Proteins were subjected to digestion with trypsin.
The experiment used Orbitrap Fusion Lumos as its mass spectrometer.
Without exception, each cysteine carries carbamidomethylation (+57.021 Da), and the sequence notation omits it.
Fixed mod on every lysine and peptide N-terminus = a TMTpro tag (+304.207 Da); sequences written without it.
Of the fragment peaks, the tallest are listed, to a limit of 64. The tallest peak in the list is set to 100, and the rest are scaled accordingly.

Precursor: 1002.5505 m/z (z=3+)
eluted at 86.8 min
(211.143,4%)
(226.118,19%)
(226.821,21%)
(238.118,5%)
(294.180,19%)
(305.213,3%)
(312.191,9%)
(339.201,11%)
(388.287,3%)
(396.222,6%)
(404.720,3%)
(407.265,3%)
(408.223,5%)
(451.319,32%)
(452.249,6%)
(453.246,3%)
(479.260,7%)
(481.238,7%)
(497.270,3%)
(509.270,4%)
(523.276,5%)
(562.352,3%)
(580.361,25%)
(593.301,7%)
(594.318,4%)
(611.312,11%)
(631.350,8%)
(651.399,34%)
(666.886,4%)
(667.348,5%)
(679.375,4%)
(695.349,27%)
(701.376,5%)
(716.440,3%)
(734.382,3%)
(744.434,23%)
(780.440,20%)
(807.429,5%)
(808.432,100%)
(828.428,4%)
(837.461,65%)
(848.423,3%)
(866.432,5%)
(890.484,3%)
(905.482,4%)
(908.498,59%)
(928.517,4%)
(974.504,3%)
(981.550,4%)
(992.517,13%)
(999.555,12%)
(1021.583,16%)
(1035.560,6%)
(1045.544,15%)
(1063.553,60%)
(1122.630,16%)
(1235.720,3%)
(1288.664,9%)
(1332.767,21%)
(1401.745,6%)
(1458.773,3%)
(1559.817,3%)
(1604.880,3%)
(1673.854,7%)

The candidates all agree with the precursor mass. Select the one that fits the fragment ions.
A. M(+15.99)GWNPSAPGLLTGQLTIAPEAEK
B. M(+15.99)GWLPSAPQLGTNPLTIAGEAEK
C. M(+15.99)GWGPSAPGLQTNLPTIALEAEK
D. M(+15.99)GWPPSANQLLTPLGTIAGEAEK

B
The b and y ions that match come to 7 for A, 24 for B, 7 for C and 11 for D.

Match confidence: 99%
Interpreted peaks: 808.432 [b_4] | 837.461 [y_5] | 1063.553 [b_7] | 908.498 [y_6] | 651.399 [y_3] | 451.319 [y_1] | 695.349 [b_3] | 580.361 [y_2] | 744.434 [b_4-64] | 1332.767 [y_10] | 780.440 [y_4] | 226.118 [int. PQ] | 294.180 [int. PLT-18] | 1021.583 [y_7] | 1122.630 [y_8] | 1045.544 [b_7-18] | 992.517 [b_6] | 999.555 [b_7-64] | 339.201 [int. PQL] | 611.312 [int. PQLGTN] | 1288.664 [b_9] | 312.191 [int. PLT] | 631.350 [b_3-64] | 481.238 [int. PSAPQ] | 1673.854 [b_13] | 452.249 [b_1] | 1401.745 [b_10] | 396.222 [int. PQLG] | 1035.560 [a_7] | 667.348 [a_3] | 666.886 [y_10^2] | 928.517 [b_6-64] | 905.482 [b_5] | 509.270 [b_2] | 211.143 [int. LP] | 974.504 [b_6-18] | 305.213 [intact tag] | 497.270 [int. PQLGT] | 1235.720 [y_9] | 562.352 [y_2-18] | 890.484 [y_6-18] | 1458.773 [b_11] | 1604.880 [y_13] | 1559.817 [b_12]